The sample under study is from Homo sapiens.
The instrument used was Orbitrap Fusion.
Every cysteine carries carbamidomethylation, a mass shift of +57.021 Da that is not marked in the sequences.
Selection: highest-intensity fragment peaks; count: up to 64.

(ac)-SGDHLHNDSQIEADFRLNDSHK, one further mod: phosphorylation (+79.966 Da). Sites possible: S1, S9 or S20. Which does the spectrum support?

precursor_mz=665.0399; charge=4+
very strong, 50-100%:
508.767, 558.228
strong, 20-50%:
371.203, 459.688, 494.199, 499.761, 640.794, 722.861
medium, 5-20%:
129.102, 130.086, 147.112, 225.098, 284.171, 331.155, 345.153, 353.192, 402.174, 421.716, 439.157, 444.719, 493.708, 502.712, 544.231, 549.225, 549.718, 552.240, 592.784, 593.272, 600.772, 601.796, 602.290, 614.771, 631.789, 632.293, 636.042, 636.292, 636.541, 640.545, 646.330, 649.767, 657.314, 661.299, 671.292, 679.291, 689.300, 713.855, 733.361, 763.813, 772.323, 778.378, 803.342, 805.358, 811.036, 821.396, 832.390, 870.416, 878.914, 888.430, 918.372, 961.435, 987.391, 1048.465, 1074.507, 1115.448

The evidence from b4 at 439.157, b8++ at 459.688 and b6 at 689.300 fits S9 and not S1. Placement on S9 fits y3 at 371.203, y8++ at 508.767 and y12++ at 722.861; placement on S20 does not. The location is S9: (ac)-SGDHLHNDS(ph)QIEADFRLNDSHK.

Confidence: very high
Peaks accounted for:
y1 147.112
y2 284.171
y3 371.203
y8++ 508.767
y10++ 601.796
y12++ 722.861
b4 439.157
b5 552.240
b6 689.300
b6++ 345.153
b7 803.342
b7++ 402.174
b8 918.372
b8++ 459.688
y1-H2O 129.102
y1-NH3 130.086
y3-H2O 353.192
y8-H2O++ 499.761
y11-H2O++ 657.314
y12-H2O++ 713.855
y13-NH3++ 778.378
y14-H3PO4++ 821.396
y15-H3PO4++ 878.914
b6-H2O 671.292
b9-H3PO4 987.391
b9-H3PO4++ 494.199
b10-H3PO4 1115.448
b10-H3PO4++ 558.228
b11-H3PO4++ 614.771
b12-H3PO4++ 679.291
b14-H3PO4++ 772.323
a6 661.299
parent-H3PO4++++ 640.545
internal SH 225.098
y10++ isotope 602.290
parent-H3PO4++++ isotope 640.794